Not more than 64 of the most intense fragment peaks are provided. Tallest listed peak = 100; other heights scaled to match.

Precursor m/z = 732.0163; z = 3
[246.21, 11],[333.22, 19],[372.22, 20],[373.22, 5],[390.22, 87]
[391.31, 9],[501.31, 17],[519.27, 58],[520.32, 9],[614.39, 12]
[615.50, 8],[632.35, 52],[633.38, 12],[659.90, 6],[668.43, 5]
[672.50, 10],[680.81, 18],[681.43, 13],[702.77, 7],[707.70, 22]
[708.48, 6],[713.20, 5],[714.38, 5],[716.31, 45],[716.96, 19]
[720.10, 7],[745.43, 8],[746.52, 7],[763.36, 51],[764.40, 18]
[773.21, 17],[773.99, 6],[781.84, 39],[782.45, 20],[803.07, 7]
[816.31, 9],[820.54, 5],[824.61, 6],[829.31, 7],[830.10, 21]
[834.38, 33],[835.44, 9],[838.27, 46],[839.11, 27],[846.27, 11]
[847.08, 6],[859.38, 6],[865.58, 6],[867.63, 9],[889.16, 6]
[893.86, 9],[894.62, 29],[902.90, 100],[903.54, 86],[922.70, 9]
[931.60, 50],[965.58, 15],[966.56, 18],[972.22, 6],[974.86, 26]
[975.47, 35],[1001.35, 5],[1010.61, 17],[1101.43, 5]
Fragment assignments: 246.21 y(2), 333.22 y(3), 390.22 y(4), 519.27 y(5), 632.35 y(6), 763.36 y(7), 834.38 y(8), 965.58 y(9), 668.43 y(13)²⁺, 859.38 b(8), 1101.43 b(10), 680.81 b(13)²⁺, 716.31 b(14)²⁺, 781.84 b(15)²⁺, 838.27 b(16)²⁺, 902.90 b(17)²⁺, 931.60 b(18)²⁺, 974.86 b(19)²⁺, 1010.61 b(20)²⁺, 372.22 y(4)-H2O, 501.31 y(5)-H2O, 614.39 y(6)-H2O, 745.43 y(7)-H2O, 391.31 y(4)+i, 520.32 y(5)+i, 633.38 y(6)+i, 764.40 y(7)+i, 835.44 y(8)+i
Peptide candidates:
1) MKDLNAADIEGAMAMIEGSAR 99%
Formula: C89H152N26O32S3 | Theoretical neutral mass: 2193.0228 Da | Matched intensity: 62% | Observed mass: 2193.027 Da | Order taken from the database: M1-D8, I9-E10, G11-A12

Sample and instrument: For digestion, trypsin was used. The measurements used LTQ Orbitrap as the mass spectrometer and CID for fragmentation. Fragment masses are of low resolution, good to about 0.5 m/z.